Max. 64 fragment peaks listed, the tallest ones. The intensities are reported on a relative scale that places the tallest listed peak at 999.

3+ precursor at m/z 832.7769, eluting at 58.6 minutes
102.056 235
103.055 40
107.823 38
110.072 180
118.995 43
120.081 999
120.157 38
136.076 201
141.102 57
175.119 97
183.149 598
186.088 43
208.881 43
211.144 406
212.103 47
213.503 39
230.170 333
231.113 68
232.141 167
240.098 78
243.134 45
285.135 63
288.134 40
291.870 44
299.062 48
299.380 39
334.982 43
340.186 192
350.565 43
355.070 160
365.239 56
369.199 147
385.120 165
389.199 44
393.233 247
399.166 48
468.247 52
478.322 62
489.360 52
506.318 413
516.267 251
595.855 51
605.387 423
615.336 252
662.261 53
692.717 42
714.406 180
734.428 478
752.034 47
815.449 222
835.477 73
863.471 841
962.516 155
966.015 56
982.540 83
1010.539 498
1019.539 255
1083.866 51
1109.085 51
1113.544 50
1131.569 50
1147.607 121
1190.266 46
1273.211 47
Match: (tmt)-YLVEEFPLEQGFTVVFHGR, 99%
Modifications: a TMT 6/10/11-plex tag on the N-terminus | Molecular formula: C116[13C]4H175N26[15N]O31 | Calculated monoisotopic mass: 2495.3052 Da | Precursor error: +1.5 ppm | Explained intensity: 83% | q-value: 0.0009 | Species: Mus musculus | Precursor neutral mass: 2495.309 Da
Annotated peaks: 120.081 imm(F), 863.471 b5+, 183.149 int PL-CO, 1010.539 b6+, 734.428 b4+, 605.387 b3+, 506.318 b2+, 211.144 int PL, 230.170 tag ion, 1019.539 y9+, 615.336 y5+, 516.267 y4+, 393.233 b1+, 102.056 imm(E), 815.449 y7+, 136.076 imm(Y), 340.186 int PLE, 110.072 imm(H), 714.406 y6+, 232.141 y2+, 962.516 y8+, 369.199 y3+, 1147.607 y10+, 175.119 y1+, 982.540 a6+, 835.477 a5+, 285.135 int FH, 478.322 a2+, 365.239 a1+, 468.247 int PLEQ, 243.134 int LE, 186.088 int QG

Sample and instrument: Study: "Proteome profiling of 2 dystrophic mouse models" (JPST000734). Derived from Mus musculus. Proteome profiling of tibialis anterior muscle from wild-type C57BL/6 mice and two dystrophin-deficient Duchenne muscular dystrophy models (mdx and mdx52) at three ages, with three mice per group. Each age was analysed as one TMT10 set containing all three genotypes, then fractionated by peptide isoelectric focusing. Recorded for this sample: strain: C57BL/6 background; material: tibialis anterior muscle; health: mixed: healthy and Duchenne muscular dystrophy models; multiplexed genotypes: wild type, mdx, mdx52 (3 mice each); fraction: IEF fraction 72. Digestion of the proteins employed trypsin. Tandem mass spectra were obtained on Q Exactive by means of HCD fragmentation.